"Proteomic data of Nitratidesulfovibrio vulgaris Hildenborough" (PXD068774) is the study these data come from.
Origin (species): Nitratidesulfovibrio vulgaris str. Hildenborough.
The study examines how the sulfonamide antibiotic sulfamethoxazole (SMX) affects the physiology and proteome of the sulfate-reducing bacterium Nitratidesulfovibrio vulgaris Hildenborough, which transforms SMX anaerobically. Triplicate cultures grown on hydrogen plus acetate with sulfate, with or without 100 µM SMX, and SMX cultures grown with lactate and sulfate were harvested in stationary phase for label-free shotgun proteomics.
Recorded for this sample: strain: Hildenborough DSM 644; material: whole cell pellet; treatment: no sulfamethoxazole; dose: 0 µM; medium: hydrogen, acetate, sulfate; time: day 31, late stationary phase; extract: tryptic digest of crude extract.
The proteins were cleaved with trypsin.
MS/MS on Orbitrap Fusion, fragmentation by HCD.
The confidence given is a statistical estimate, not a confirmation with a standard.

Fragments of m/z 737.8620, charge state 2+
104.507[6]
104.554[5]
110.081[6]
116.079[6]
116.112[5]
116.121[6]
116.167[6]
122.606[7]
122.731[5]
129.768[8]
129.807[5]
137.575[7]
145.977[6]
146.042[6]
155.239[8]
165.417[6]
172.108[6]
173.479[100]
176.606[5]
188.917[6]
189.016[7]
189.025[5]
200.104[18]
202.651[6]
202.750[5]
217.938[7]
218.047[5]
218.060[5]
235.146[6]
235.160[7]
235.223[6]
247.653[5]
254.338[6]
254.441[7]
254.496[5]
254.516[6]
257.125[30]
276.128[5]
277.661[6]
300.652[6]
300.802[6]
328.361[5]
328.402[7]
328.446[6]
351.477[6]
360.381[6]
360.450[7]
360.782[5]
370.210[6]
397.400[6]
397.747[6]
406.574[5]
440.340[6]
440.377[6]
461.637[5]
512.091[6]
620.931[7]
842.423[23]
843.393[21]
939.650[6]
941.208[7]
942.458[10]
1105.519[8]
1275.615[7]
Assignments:
mz,ion
172.108,a2
200.104,b2
257.125,b3
370.210,b4
843.393,y9
942.458,y10
1105.519,y11
1275.615,y13
Peptide: [+57.0215]-AAGIYVGSTSGYSGK (0.35) / other (0.65)
Neutral mass: 1473.709 Da